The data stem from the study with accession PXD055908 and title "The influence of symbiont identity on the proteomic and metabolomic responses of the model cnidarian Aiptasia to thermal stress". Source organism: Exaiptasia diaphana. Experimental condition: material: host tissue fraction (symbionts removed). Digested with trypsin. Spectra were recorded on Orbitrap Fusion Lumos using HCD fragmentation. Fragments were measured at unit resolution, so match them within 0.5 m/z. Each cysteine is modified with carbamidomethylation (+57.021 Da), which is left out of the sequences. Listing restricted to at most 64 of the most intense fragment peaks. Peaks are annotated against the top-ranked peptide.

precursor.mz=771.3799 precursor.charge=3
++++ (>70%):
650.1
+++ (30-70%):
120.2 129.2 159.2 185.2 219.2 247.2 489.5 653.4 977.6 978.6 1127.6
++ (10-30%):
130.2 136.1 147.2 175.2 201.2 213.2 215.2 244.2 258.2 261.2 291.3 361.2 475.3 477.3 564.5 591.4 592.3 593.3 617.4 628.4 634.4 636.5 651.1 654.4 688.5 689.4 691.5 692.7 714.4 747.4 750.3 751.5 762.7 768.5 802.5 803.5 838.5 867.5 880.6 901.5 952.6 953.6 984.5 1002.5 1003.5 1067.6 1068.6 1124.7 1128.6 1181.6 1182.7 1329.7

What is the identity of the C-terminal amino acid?
Residue: lysine (K).

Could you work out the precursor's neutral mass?
Computed: 2311.118 Da. Method: (m/z − 1.00728) × 3.

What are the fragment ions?
147.2 y(1) +K; 361.2 y(3) +TL; 489.5 y(4) +K; 636.5 y(5) +F; 751.5 y(6) +D; 880.6 y(7) +E; 977.6 y(8) +P; 1124.7 y(9) +F; 634.4 b(5); 747.4 b(6) +I; 901.5 b(8) +PG; 1002.5 b(9) +T; 129.2 y(1)-H2O; 617.4 b(5)-NH3; 984.5 b(9)-H2O; 477.3 a(4); 120.2 imm F; 159.2 imm W; 978.6 y(8) isotope; 1003.5 b(9) isotope

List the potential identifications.
- TCDKEIPGTWFPEDFKTLK | confident

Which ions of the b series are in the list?
b5, b6, b8 and b9.

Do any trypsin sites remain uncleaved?
Total missed: 2 (after K4 and K16).

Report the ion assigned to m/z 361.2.
The peak at m/z 361.2 is assigned to y(3), which represents the last 3 residues (TLK), charge 1+.